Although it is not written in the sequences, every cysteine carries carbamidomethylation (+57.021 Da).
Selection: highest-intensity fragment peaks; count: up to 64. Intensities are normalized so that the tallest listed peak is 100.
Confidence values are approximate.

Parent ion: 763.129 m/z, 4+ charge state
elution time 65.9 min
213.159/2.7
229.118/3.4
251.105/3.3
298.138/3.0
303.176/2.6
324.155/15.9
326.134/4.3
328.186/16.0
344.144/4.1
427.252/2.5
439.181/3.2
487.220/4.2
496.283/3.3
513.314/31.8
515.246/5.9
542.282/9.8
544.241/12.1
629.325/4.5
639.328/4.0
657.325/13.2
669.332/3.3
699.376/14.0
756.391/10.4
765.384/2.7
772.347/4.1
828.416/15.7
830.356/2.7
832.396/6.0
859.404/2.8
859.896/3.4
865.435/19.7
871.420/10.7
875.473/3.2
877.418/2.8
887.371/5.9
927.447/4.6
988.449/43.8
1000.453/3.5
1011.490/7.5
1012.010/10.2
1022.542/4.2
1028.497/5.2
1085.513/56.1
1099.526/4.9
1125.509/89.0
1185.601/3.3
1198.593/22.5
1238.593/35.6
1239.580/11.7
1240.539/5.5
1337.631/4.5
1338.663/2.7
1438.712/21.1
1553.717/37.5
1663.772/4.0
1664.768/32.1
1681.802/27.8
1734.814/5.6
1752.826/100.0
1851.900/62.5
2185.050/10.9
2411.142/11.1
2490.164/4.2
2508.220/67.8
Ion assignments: 303.176 (y2 +QR); 513.314 (y4 +PI); 699.376 (y6 +GE); 828.416 (y7 +E); 988.449 (y8 +C); 1125.509 (y9 +H); 1238.593 (y10 +I); 669.332 (y11^2+ +V); 1438.712 (y12 +T); 1553.717 (y13 +D); 1681.802 (y14 +Q); 1752.826 (y15 +A); 1851.900 (y16 +V); 1011.490 (y18^2+ +GI); 2185.050 (y19 +Y); 2411.142 (y21 +PE); 2508.220 (y22 +P); 328.186 (b3 +VVE); 427.252 (b4 +V); 542.282 (b5 +D); 639.328 (b6 +P); 865.435 (b8 +PE); 1028.497 (b9 +Y); 1085.513 (b10 +G); 1198.593 (b11 +I); 496.283 (y4-NH3); 1663.772 (y14-H2O); 1664.768 (y14-NH3); 832.396 (y14-H2O^2+); 1734.814 (y15-H2O); 2490.164 (y22-H2O); 213.159 (int IV); 229.118 (int VE); 324.155 (int PPE); 326.134 (int EVD-H2O); 344.144 (int EVD); 439.181 (int DPPE); 487.220 (int PPEY); 544.241 (int PPEYG); 657.325 (int PPEYGI)
Possible sequences:
* VVEVDPPEYGIVAQDTVIHCEGEPIQR	almost certain
PTMs: only the fixed ones | Elemental formula: C133H209N35O45S | Explained intensity: 87% | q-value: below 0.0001 | Taxon: Sordaria macrospora | Neutral mass: 3048.487 Da | Stretches of unproven order: V1-E3, P7-E8, G22-E23, P24-I25, Q26-R27

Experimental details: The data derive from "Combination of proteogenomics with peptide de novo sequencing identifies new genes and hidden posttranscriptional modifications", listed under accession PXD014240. The sample under study is from Sordaria macrospora. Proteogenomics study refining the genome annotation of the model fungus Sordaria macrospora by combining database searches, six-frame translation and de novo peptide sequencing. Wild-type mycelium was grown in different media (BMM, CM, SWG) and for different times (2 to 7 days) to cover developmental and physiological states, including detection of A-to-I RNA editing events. Experimental condition: strain: R19027 (wild type); genotype: wild type; genome: PRJNA391581; material: mycelium; time: 7 days; medium: BMM liquid medium; method: trypsin digestion, pH 8. Proteolysis was carried out with trypsin.